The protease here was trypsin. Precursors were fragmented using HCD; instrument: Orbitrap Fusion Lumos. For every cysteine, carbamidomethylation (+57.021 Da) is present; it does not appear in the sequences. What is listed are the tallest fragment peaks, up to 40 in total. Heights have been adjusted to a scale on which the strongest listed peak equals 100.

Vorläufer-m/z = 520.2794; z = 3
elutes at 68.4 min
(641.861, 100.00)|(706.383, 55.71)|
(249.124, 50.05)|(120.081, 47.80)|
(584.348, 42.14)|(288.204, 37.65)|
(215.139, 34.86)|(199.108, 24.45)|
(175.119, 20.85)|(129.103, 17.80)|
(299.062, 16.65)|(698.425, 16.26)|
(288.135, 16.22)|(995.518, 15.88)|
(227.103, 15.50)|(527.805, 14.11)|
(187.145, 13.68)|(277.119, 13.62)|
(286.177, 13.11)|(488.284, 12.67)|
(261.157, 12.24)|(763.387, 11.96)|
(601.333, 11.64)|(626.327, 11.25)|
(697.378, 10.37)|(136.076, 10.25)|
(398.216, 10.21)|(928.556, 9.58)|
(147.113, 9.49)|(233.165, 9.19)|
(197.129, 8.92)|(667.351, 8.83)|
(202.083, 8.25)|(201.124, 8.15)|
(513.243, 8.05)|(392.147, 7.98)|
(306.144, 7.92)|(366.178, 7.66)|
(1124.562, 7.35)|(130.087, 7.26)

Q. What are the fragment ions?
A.
- y1, 175.119
- y2, 288.204
- y4, 488.284
- y6, 698.425
- y9^2, 527.805
- y10^2, 584.348
- y11^2, 641.861
- y12^2, 706.383
- b2, 277.119
- b3, 392.147
- y12-H2O^2, 697.378
- a2, 249.124
- int(EP-CO), 199.108
- int(EP), 227.103
- imm(F), 120.081

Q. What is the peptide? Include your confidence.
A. FEDLAREPLAEIR 99%

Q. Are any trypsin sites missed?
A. Cleavage was missed after R6, for a total of 1.

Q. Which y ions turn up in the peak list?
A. y1, y2, y4, y6, y9, y10, y11 and y12.

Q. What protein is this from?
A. Carbohydrate sulfotransferase 6 (CHST6, Q9GZX3), residues 273 to 285; it is shared, with other genes numbering 1.

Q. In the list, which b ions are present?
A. b2 and b3.